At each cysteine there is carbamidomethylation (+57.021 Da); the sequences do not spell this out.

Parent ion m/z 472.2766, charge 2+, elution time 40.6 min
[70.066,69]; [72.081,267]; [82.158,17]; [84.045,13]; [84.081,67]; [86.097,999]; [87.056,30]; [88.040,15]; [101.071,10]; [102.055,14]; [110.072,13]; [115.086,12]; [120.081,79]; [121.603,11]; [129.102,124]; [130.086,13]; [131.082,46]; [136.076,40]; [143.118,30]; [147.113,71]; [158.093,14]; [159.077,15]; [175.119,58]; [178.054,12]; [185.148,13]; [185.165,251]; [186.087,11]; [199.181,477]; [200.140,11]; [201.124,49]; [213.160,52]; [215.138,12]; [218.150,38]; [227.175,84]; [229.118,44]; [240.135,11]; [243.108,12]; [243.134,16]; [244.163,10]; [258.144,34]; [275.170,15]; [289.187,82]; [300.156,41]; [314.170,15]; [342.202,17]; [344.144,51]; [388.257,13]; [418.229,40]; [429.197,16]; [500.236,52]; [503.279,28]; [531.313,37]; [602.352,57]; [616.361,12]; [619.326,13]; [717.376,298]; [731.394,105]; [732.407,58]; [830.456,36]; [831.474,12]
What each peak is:
* 147.113 = y1 +K
* 218.150 = y2 +A
* 289.187 = y3 +A
* 418.229 = y4 +E
* 531.313 = y5 +L
* 602.352 = y6 +A
* 717.376 = y7 +D
* 830.456 = y8 +L
* 227.175 = b2 +LL
* 342.202 = b3 +D
* 129.102 = y1-H2O
* 130.086 = y1-NH3
* 200.140 = y2-H2O
* 201.124 = y2-NH3
* 199.181 = a2
* 215.138 = int. LE-CO
* 229.118 = int. LD
* 243.134 = int. LE
* 300.156 = int. LDA
* 314.170 = int. ALE
* 429.197 = int. DALE
* 84.045 = immonium E-H2O
* 84.081 = immonium K-NH3
* 86.097 = immonium L/I
* 88.040 = immonium D
* 102.055 = immonium E
Match: LLDALEAAK, high, 99%
Modifications: none
Elemental formula: C42H74N10O14
Monoisotopic mass: 942.5386 Da
Precursor error: +0.1 ppm
Bond coverage: 8 of 8
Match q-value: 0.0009
Observed mass: 942.539 Da
Order taken from the database: none

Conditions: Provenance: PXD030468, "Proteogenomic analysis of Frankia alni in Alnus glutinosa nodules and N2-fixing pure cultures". The sample is from Frankia alni. Sample conditions: strain: ACN14a. The proteins had been digested by trypsin. Instrument: Q Exactive HF.